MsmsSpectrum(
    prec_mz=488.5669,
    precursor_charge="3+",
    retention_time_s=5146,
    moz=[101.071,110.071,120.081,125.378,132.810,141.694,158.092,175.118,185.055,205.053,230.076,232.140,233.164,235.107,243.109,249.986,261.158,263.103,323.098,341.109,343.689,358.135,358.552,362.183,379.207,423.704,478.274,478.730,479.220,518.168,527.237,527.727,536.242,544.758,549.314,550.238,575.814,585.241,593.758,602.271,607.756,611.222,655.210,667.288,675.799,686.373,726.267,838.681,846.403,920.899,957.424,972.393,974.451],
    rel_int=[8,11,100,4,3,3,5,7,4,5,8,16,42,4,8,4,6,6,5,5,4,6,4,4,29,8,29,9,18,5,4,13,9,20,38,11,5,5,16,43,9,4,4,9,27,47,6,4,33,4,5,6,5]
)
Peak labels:
ion	m/z
y1 +R	175.118
y2 +G	232.140
y3 +F	379.207
y4 +V	478.274
y5 +A	549.314
y6 +H	686.373
y6++	343.689
y7 +C[Carbamidomethyl]	846.403
y7++	423.704
y8 +Q	974.451
y9++ +N	544.758
y10++ +D	602.271
y11++ +F	675.799
b2 +LF	261.158
y1-NH3	158.092
y3-NH3	362.183
y8-NH3	957.424
y8-NH3++	479.220
y9-NH3++	536.242
y10-NH3++	593.758
y11-NH3++	667.288
a2	233.164
internal-DN	230.076
internal-FD-CO	235.107
internal-NQ	243.109
internal-FD	263.103
internal-DNQ	358.135
internal-DNQC[Carbamidomethyl]	518.168
immonium Q	101.071
immonium H	110.071
immonium F	120.081
Best candidate: LFDNQC[Carbamidomethyl]HAVFGR (0.99)
Modified residues: carbamidomethylation on C6
Molecular formula: C64H94N20O18S
Calculated mass: 1462.6776 Da
Precursor error: +0.9 ppm
Backbone bonds with an ion: 11 of 11
Residues the ladder does not order: none

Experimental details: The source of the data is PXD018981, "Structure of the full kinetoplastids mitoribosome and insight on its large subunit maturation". The study covers Leishmania tarentolae and Trypanosoma cruzi cruzi. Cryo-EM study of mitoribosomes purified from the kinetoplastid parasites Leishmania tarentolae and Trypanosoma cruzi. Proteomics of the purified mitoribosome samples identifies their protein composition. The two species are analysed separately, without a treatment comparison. The proteins underwent trypsin digestion. MS/MS acquired on Q Exactive.